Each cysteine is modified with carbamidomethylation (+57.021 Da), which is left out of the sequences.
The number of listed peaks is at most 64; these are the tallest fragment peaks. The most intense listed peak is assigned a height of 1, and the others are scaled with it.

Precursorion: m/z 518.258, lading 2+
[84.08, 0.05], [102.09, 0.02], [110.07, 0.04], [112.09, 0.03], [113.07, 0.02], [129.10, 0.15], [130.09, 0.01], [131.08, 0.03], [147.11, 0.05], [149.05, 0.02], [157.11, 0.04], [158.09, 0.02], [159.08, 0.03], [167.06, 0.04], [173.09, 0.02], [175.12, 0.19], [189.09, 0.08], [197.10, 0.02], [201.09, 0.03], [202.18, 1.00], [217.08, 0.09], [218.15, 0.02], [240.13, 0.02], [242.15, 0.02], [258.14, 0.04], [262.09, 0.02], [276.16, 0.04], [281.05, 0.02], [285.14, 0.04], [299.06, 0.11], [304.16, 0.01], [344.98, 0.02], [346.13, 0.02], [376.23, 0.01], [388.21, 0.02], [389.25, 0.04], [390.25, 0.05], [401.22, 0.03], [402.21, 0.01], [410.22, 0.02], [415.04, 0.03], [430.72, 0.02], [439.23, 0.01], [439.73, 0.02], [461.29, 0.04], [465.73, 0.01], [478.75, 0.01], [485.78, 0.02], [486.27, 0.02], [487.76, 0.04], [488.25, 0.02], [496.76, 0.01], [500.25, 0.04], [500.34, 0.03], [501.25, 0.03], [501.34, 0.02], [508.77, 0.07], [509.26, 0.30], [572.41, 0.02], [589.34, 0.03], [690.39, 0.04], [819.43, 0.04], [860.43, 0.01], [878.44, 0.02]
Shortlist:
  SEETQASKR (prob. 0.99)
Molecular formula: C40H70N14O18
Calculated mass: 1034.4993 Da
Bond coverage: 6 of 8
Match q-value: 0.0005
Precursor neutral mass: 1034.501 Da
Peptide ends: one end was not made by the enzyme
Residues the ladder does not order: S1-E2, S7-K8
Peak identities:
[84.08, 0.05] immonium K-NH3, [102.09, 0.02] unassigned, [110.07, 0.04] unassigned, [112.09, 0.03] immonium R-NH3, [113.07, 0.02] unassigned, [129.10, 0.15] unassigned, [130.09, 0.01] unassigned, [131.08, 0.03] unassigned, [147.11, 0.05] unassigned, [149.05, 0.02] unassigned, [157.11, 0.04] y1-H2O, [158.09, 0.02] y1-NH3, [159.08, 0.03] unassigned, [167.06, 0.04] unassigned, [173.09, 0.02] unassigned, [175.12, 0.19] y1, [189.09, 0.08] a2, [197.10, 0.02] unassigned, [201.09, 0.03] unassigned, [202.18, 1.00] unassigned, [217.08, 0.09] b2, [218.15, 0.02] unassigned, [240.13, 0.02] unassigned, [242.15, 0.02] unassigned, [258.14, 0.04] unassigned, [262.09, 0.02] unassigned, [276.16, 0.04] unassigned, [281.05, 0.02] unassigned, [285.14, 0.04] unassigned, [299.06, 0.11] unassigned, [304.16, 0.01] unassigned, [344.98, 0.02] unassigned, [346.13, 0.02] b3, [376.23, 0.01] unassigned, [388.21, 0.02] unassigned, [389.25, 0.04] unassigned, [390.25, 0.05] y3, [401.22, 0.03] y7-H2O²⁺, [402.21, 0.01] unassigned, [410.22, 0.02] y7²⁺, [415.04, 0.03] unassigned, [430.72, 0.02] unassigned, [439.23, 0.01] unassigned, [439.73, 0.02] unassigned, [461.29, 0.04] y4, [465.73, 0.01] y8-H2O²⁺, [478.75, 0.01] unassigned, [485.78, 0.02] unassigned, [486.27, 0.02] unassigned, [487.76, 0.04] unassigned, [488.25, 0.02] unassigned, [496.76, 0.01] unassigned, [500.25, 0.04] unassigned, [500.34, 0.03] unassigned, [501.25, 0.03] unassigned, [501.34, 0.02] unassigned, [508.77, 0.07] unassigned, [509.26, 0.30] unassigned, [572.41, 0.02] unassigned, [589.34, 0.03] y5, [690.39, 0.04] y6, [819.43, 0.04] y7, [860.43, 0.01] unassigned, [878.44, 0.02] unassigned

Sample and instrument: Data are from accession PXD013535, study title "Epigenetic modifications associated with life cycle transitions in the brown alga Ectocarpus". The biological source of the sample is Ectocarpus siliculosus. Sample details: strain: Ec32; material: histones from isolated nuclei; extract: acid-extracted histones, SDS-PAGE gel band, protease digest. The enzyme used for digestion was trypsin. The peptide ions were fragmented by HCD; the mass spectrometer was Q Exactive HF-X.